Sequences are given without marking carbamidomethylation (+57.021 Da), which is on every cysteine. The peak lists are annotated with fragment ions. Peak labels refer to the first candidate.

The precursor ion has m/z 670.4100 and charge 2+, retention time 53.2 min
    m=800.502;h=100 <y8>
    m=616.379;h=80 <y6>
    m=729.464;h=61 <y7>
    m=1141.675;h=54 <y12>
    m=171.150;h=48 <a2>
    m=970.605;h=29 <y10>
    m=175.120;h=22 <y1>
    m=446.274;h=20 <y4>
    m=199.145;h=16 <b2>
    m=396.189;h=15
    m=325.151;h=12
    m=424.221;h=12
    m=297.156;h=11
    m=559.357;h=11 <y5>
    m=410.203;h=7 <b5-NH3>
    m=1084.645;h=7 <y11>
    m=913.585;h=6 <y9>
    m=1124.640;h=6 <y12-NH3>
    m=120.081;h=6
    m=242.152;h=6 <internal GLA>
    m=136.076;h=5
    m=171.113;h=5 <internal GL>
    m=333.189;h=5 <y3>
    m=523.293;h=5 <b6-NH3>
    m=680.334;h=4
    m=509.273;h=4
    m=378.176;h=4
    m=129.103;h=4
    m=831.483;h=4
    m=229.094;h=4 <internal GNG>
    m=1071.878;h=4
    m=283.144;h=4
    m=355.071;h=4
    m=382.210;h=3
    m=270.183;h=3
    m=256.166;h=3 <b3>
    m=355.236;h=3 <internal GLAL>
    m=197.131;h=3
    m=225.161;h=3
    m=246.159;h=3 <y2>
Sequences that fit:
- VVGNGLALGILSAR (prob. 99%)
Molecular formula: C59H106N18O17; Error: +5.3 ppm

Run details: Taxonomy: Homo sapiens. The data were collected using HCD fragmentation.